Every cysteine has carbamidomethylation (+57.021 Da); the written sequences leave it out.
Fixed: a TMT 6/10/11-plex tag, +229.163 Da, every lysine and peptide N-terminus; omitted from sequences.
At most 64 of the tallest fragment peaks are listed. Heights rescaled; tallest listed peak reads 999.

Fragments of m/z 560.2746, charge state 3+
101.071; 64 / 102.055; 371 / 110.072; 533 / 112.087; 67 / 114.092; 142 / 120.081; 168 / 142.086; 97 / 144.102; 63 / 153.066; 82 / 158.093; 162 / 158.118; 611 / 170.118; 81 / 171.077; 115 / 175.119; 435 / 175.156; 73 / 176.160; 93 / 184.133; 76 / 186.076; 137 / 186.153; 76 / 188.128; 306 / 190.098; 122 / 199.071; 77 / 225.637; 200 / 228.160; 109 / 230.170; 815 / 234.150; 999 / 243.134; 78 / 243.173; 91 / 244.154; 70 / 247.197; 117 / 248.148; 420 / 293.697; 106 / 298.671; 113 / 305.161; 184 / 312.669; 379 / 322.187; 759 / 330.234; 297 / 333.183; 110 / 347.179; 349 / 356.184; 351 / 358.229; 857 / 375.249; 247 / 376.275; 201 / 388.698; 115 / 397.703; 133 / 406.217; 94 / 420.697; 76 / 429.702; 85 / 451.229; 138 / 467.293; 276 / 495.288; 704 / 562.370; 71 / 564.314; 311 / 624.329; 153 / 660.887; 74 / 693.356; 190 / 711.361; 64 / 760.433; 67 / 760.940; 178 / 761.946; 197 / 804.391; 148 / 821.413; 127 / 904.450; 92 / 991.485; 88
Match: QHESM(+15.99)QELEFR (0.99)
Mods: oxidation on M5
Precursor mass error: +2.1 ppm
Protein's organism: Mus musculus
Measured neutral mass: 1677.802 Da
Residues whose order the peaks leave open: none
Peak assignments: 175.119 y1, 322.187 y2, 451.229 y3, 564.314 y4, 693.356 y5, 347.179 y5++, 821.413 y6, 358.229 b1, 495.288 b2, 248.148 b2++, 624.329 b3, 312.669 b3++, 711.361 b4, 356.184 b4++, 429.702 b5++, 158.093 y1-NH3, 305.161 y2-NH3, 804.391 y6-NH3, 904.450 y7-CH4SO, 991.485 y8-CH4SO, 420.697 b5-H2O++, 330.234 a1, 467.293 a2, 243.134 EL internal, 101.071 imm Q, 102.055 imm E, 110.072 imm H, 112.087 imm R-NH3, 120.081 imm F, 230.170 tag ion

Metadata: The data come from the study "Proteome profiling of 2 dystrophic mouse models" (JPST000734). Sample origin: Mus musculus. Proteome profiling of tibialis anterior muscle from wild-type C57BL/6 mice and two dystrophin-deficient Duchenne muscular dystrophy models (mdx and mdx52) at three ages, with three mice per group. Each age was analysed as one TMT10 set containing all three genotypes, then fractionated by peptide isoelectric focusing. Recorded for this sample: strain: C57BL/6 background; material: tibialis anterior muscle; health: mixed: healthy and Duchenne muscular dystrophy models; multiplexed genotypes: wild type, mdx, mdx52 (3 mice each); fraction: IEF fraction 68. The peptides result from digestion with trypsin. The measurements used Q Exactive as the mass spectrometer and HCD for fragmentation.